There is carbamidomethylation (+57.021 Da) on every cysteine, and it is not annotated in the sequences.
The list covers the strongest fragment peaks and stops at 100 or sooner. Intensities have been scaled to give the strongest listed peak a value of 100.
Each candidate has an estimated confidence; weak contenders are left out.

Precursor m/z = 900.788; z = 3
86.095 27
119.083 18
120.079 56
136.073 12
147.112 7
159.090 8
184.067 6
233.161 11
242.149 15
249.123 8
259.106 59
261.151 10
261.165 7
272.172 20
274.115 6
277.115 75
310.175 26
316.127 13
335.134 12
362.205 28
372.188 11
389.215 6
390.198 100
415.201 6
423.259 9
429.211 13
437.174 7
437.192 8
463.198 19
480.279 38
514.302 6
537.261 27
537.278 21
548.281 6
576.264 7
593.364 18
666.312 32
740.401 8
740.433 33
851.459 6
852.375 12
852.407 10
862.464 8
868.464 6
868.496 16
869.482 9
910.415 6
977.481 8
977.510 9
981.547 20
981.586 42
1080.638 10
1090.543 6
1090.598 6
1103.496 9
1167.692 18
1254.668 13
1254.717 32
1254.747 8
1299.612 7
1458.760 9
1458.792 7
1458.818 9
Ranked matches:
1) [+42.0106]-SFIFEWIYNGFSSVLQFLGLYK - high, 99%
Modified residues: acetylation on the N-terminus
Formula: C135H186N26O33
Theoretical neutral mass: 2699.3676 Da
Matched intensity: 74%
Cleavages seen: 19 of 21
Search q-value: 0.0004
From protein: Small COPII coat GTPase SAR1A (SAR1A, Q9NR31)
Order not fixed by the main ion series: S1-F2, Y8-N9
Fragment matches: 86.095 immonium L/I | 120.079 immonium F | 136.073 immonium Y | 147.112 y1 | 159.090 immonium W | 242.149 LQ internal | 249.123 a2 | 259.106 b2-H2O | 277.115 b2 | 310.175 y2 | 316.127 EW internal | 335.134 YNG internal | 362.205 a3 | 372.188 b3-H2O | 389.215 LQF internal | 390.198 b3 | 423.259 y3 | 429.211 EWI internal | 463.198 FEW internal | 480.279 y4 | 537.278 b4 | 593.364 y5 | 666.312 b5 | 740.433 y6 | 851.459 y7-NH3 | 852.407 b6 | 868.464 y15²⁺ | 868.496 y7 | 981.586 y8 | 1080.638 y9 | 1167.692 y10 | 1254.717 y11 | 1299.612 b10 | 1458.792 y13

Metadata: The sample is from Homo sapiens. Digested with trypsin. The instrument used was TripleTOF 5600.